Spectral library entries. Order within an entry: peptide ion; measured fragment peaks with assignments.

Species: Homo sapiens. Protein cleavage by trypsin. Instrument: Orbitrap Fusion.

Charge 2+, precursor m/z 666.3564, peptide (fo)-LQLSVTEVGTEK
110.0722 : 38
114.0914 : 64 <a1>
115.8591 : 31
120.0810 : 111
123.9213 : 29
129.0661 : 142
129.1024 : 113 <y1-H2O>
130.0867 : 40 <y1-NH3>
132.0063 : 31
136.0759 : 91
142.0862 : 119 <b1>
143.9448 : 37
147.1135 : 86 <y1>
157.1344 : 53
159.1132 : 183
173.1290 : 48 <LS-CO internal>
173.4658 : 122
175.1198 : 37
181.9812 : 40
185.1303 : 54
187.1447 : 58
197.1303 : 72
199.1812 : 159
201.1239 : 91 <LS internal>
219.0218 : 43
227.1762 : 66
242.1510 : 192 <a2>
252.1341 : 83 <b2-H2O>
258.1458 : 65 <y2-H2O>
270.1144 : 74
270.1460 : 1000 <b2>
294.1492 : 49
298.2133 : 65
312.1590 : 94
359.0301 : 90
377.2059 : 110 <y3>
383.2314 : 189 <b3>
434.2307 : 266 <y4>
452.2531 : 244 <b4-H2O>
470.2632 : 94 <b4>
481.3347 : 46
481.4663 : 53
481.5600 : 88
515.2778 : 61 <y5-H2O>
533.2970 : 207 <y5>
551.3245 : 85 <b5-H2O>
628.1298 : 46
657.3478 : 73 <prec-H2O^2>
662.3420 : 147 <y6>
670.3698 : 51
756.4050 : 58
763.3904 : 524 <y7>
776.9412 : 52
862.4588 : 242 <y8>
931.4785 : 62 <y9-H2O>
932.4893 : 69 <y9-H2O M+1>
949.4906 : 707 <y9>
1017.5437 : 79
1062.5710 : 198 <y10>
1097.5648 : 56
Posterior probability: 0.90